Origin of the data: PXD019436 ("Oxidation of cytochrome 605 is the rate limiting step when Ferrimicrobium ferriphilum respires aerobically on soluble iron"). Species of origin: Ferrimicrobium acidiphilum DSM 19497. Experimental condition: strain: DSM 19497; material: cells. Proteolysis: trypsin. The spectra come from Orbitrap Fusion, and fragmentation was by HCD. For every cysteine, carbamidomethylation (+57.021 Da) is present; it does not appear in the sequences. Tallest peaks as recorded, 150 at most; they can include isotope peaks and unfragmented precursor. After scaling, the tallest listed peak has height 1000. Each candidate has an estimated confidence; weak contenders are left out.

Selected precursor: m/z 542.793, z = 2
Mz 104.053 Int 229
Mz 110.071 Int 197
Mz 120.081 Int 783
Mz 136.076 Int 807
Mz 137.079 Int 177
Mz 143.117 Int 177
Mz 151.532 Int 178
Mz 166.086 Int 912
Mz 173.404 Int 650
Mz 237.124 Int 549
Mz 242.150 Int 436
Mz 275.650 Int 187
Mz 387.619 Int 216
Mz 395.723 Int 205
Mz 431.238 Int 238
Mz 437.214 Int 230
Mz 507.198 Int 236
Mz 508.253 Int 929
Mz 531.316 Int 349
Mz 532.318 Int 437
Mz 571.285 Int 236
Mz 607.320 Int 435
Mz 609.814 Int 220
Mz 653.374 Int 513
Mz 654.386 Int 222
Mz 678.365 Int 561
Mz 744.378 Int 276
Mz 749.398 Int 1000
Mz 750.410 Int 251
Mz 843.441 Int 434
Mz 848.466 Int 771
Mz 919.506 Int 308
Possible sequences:
* AGIVAEHAVAF (very high, 99%)
Elemental formula: C50H77N13O14
Cleavages seen: 6 of 10
Stretches of unproven order: A1-I3, A5-H7
What each peak is:
y1 +F: 166.09
y2 +A: 237.12
y7: 744.38
y8 +V: 843.44
b3 +AGI: 242.15
b7: 678.37
b8 +A: 749.40
b9 +V: 848.47
b10 +A: 919.51
internal-VAEH: 437.21
immonium H: 110.07
immonium F: 120.08